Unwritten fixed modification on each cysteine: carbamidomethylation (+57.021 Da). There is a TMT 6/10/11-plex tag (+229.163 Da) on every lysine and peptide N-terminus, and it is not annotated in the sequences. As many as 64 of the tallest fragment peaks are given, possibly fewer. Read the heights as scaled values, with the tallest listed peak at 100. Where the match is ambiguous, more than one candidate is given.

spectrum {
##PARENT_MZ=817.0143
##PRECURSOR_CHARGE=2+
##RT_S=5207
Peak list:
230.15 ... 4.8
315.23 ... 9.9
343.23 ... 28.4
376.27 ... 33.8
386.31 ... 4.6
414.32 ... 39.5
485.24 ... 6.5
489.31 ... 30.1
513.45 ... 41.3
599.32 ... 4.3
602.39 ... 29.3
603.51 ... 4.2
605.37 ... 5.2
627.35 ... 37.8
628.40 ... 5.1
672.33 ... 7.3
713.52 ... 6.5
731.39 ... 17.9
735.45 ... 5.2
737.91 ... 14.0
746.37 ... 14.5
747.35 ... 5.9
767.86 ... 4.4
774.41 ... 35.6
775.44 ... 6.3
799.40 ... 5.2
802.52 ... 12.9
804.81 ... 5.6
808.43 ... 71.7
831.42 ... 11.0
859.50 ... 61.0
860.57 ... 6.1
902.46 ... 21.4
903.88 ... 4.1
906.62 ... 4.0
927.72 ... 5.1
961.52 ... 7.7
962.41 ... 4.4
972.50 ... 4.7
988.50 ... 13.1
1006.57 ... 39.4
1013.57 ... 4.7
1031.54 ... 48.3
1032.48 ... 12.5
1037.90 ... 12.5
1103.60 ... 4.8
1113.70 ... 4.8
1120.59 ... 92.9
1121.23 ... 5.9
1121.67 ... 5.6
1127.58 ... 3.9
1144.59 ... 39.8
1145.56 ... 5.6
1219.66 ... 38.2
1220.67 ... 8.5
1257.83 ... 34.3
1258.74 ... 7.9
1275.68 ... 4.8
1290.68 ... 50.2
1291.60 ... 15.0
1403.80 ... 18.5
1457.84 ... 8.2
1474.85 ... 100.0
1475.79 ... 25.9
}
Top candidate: LAVNFGAEILK
Confidence in the match: firm
Also possible: nothing close
Modified residues: only the fixed ones | Molecular formula: C71[13C]8H131N15[15N]2O19 | Theoretical neutral mass: 1632.0016 Da | Share of listed intensity explained: 78% | Backbone bonds with an ion: 10 of 10 | Protein's organism: Escherichia coli
Marked peaks:
| m/z | ion |
|---|---|
| 376.27 | y(1) +K |
| 489.31 | y(2) +L |
| 602.39 | y(3) +I |
| 731.39 | y(4) +E |
| 802.52 | y(5) +A |
| 859.50 | y(6) +G |
| 1006.57 | y(7) +F |
| 1120.59 | y(8) +N |
| 1219.66 | y(9) +V |
| 1290.68 | y(10) +A |
| 343.23 | b(1) +L |
| 414.32 | b(2) +A |
| 513.45 | b(3) +V |
| 627.35 | b(4) +N |
| 774.41 | b(5) +F |
| 831.42 | b(6) +G |
| 902.46 | b(7) +A |
| 1031.54 | b(8) +E |
| 1144.59 | b(9) +I |
| 1257.83 | b(10) +L |
| 713.52 | y(4)-H2O |
| 988.50 | y(7)-H2O |
| 1103.60 | y(8)-NH3 |
| 1013.57 | b(8)-H2O |
| 1127.58 | b(9)-NH3 |
| 315.23 | a(1) |
| 386.31 | a(2) |
| 485.24 | a(3) |
| 599.32 | a(4) |
| 746.37 | a(5) |
| 808.43 | precursor-H2O²⁺ |
| 603.51 | y(3) iso1 |
| 628.40 | b(4) iso1 |
| 775.44 | b(5) iso1 |
| 860.57 | y(6) iso1 |
| 1032.48 | b(8) iso1 |
| 1145.56 | b(9) iso1 |
| 1220.67 | y(9) iso1 |
| 1258.74 | b(10) iso1 |
| 1291.60 | y(10) iso1 |

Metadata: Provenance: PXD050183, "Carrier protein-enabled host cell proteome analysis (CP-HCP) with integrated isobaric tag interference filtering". The biological source of the sample is Escherichia coli. Conditions of this sample: strain: DH5-alpha; material: cell lysate digest; medium: LB broth. The digesting enzyme was trypsin. The instrument in this experiment was Orbitrap Fusion; ions were fragmented by CID. Fragment tolerance: 0.5 m/z.